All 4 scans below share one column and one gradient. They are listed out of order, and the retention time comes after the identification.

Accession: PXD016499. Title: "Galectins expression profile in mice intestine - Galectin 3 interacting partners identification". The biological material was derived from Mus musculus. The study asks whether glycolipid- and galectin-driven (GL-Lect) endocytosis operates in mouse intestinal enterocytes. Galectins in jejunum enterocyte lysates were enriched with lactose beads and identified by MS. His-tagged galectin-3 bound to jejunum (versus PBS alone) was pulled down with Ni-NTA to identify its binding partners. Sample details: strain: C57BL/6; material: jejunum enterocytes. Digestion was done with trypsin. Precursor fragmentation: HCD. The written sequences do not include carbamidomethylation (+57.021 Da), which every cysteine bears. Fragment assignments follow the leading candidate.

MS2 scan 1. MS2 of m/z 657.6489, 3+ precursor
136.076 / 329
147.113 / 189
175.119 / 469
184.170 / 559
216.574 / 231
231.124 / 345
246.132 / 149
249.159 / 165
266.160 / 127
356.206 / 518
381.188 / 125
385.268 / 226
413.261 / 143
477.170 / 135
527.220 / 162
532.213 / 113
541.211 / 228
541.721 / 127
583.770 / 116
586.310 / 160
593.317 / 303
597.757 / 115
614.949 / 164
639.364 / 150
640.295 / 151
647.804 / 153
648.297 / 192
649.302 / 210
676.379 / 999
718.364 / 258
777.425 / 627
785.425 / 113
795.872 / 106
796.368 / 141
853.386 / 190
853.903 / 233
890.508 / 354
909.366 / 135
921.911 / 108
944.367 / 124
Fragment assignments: 175.119 is y1 | 676.379 is y6 | 777.425 is y7 | 890.508 is y8 | 593.317 is y11(2+) | 795.872 is y14(2+) | 853.386 is y15(2+) | 921.911 is y16(2+) | 614.949 is y16(3+) | 266.160 is b2 | 381.188 is b3 | 944.367 is b8 | 541.211 is b9(2+) | 597.757 is b10(2+) | 648.297 is b11(2+) | 246.132 is y4-NH3(2+) | 532.213 is b9-H2O(2+) | 136.076 is imm(Y) | 796.368 is y14(2+) isotope
ID: KHN[Deamidated]NCMASHLTPAVYAR
Probability correct: 0.85
Other contenders: KHNN[Deamidated]CMASHLTPAVYAR, 0.15
RT (min): 34.0

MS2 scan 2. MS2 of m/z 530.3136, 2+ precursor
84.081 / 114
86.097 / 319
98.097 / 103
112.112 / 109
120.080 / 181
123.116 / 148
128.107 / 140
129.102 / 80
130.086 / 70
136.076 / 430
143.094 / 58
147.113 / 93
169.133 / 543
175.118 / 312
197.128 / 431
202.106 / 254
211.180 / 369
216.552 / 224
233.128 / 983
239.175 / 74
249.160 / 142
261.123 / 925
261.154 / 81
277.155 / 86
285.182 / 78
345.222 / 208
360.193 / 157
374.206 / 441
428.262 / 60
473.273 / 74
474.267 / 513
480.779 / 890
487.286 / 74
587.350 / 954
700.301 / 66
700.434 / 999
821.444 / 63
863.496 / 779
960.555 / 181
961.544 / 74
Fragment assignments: 175.118 is y1 | 345.222 is y3 | 474.267 is y4 | 587.350 is y5 | 700.434 is y6 | 863.496 is y7 | 960.555 is y8 | 480.779 is y8(2+) | 197.128 is b2 | 360.193 is b3 | 473.273 is b4 | 169.133 is a2 | 233.128 is int. PY-CO | 249.160 is int. YL-CO | 261.123 is int. PY | 277.155 is int. YL | 374.206 is int. PYL | 86.097 is imm(L/I) | 136.076 is imm(Y)
ID: VPYLIEAVR
Probability correct: 0.99
RT (min): 88.3

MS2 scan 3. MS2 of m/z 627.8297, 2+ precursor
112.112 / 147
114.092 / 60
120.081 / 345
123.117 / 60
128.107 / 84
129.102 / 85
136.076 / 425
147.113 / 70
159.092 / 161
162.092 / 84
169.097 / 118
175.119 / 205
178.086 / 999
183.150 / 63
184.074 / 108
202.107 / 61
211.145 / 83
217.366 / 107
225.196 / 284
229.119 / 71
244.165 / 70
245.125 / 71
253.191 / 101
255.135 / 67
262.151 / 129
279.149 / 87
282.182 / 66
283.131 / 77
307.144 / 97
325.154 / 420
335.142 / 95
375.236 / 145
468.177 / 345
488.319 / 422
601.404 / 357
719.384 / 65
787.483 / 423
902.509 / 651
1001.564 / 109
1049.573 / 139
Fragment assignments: 175.119 is y1 | 262.151 is y2 | 375.236 is y3 | 488.319 is y4 | 601.404 is y5 | 787.483 is y6 | 902.509 is y7 | 1049.573 is y8 | 468.177 is b3 | 245.125 is y2-NH3 | 335.142 is b2-H2O | 178.086 is a1 | 325.154 is a2 | 120.081 is imm(F) | 136.076 is imm(Y) | 159.092 is imm(W)
ID: [Acetyl]-YFDWILISR
Probability correct: 0.90
RT (min): 106.2

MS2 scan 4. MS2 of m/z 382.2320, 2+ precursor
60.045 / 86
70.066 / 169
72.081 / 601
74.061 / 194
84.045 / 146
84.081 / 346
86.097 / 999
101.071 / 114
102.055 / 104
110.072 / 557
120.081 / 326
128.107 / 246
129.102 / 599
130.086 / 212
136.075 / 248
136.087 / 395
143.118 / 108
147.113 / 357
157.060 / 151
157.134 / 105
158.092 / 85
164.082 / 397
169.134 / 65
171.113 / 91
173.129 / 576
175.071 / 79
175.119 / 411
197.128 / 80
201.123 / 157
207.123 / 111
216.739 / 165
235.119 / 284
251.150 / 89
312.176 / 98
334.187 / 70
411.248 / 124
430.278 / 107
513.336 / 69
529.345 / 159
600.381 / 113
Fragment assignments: 175.119 is y1 | 430.278 is y4 | 529.345 is y5 | 600.381 is y6 | 164.082 is b1 | 235.119 is b2 | 334.187 is b3 | 158.092 is y1-NH3 | 136.087 is a1 | 207.123 is a2 | 72.081 is imm(V) | 110.072 is imm(H)
ID: [Delta:H(2)C(2)]-HAVVVGR
Probability correct: 0.85
RT (min): 29.8